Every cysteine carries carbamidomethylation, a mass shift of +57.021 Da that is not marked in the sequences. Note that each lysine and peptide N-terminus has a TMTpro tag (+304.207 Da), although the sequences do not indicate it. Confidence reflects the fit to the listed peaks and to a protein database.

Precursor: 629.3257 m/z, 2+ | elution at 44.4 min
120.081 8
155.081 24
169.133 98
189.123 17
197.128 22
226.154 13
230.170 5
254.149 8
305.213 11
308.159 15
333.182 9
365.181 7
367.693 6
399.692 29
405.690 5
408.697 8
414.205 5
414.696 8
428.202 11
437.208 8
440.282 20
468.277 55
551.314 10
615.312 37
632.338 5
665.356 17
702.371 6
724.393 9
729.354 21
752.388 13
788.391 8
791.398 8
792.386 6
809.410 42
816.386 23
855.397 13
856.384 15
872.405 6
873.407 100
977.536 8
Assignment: YM[Oxidation]NSGPVVA (confidence 0.99)
Modified residues: oxidation on M2
Monoisotopic mass: 1256.6396 Da
Precursor error: -2.2 ppm
Bonds covered: 6 of 8
Measured neutral mass: 1256.637 Da
Cleavage: one end was not made by the enzyme
Peak labels: GP internal (155.08), PV-CO internal (169.13), y2 (189.12), PV internal (197.13), GPV internal (254.15), whole tag (305.21), a1 (440.28), b1 (468.28), b2-CH4SO (551.31), b2 (615.31), b3-CH4SO (665.36), b3 (729.35), b4-CH4SO (752.39), a4 (788.39), b5-CH4SO (809.41), b4 (816.39), b5-H2O (855.40), b5-NH3 (856.38), b5 (873.41)

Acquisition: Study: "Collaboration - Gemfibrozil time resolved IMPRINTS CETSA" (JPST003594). Sampled organism(s): Homo sapiens. Recorded for this sample: strain: PC3; fraction: 5. Digestion: trypsin. Recorded with HCD fragmentation (instrument: Q Exactive).